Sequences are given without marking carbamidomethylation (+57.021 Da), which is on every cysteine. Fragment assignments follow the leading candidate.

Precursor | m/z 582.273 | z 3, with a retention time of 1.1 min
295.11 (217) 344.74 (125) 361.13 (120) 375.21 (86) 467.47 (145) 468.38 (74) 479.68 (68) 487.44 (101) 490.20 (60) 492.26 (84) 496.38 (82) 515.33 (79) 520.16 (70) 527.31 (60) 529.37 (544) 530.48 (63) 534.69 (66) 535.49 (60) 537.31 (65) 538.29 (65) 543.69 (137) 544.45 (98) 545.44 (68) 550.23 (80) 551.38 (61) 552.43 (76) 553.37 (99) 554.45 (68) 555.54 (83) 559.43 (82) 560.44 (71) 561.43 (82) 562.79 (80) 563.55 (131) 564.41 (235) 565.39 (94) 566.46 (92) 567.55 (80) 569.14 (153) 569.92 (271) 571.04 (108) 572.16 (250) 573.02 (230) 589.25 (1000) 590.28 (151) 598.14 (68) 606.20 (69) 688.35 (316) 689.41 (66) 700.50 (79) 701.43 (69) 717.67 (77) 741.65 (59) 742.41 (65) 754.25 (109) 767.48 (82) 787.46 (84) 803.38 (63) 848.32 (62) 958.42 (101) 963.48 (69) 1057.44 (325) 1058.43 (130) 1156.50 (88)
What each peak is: 492.26 is y4, 589.25 is y5, 295.11 is y5(2+), 688.35 is y6, 344.74 is y6(2+), 787.46 is y7, 496.38 is y9(2+), 527.31 is b4, 598.14 is b5, 754.25 is b7, 958.42 is b9, 479.68 is b9(2+), 1057.44 is b10, 529.37 is b10(2+), 1156.50 is b11, 742.41 is b14(2+), 487.44 is y9-18(2+), 569.92 is b11-18(2+), 590.28 is y5 13C, 689.41 is y6 13C, 1058.43 is b10 13C
Proposed peptide: YFTDAGVGFVVPDDSR
Conf.: very strong, 99%
Intensity explained: 50%
Cleavages seen: 8 of 15

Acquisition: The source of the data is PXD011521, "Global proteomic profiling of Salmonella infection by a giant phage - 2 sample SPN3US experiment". Digestion was done with trypsin. Spectra were acquired on LTQ Orbitrap Velos. Fragments were measured at unit resolution, so match them within 0.5 m/z.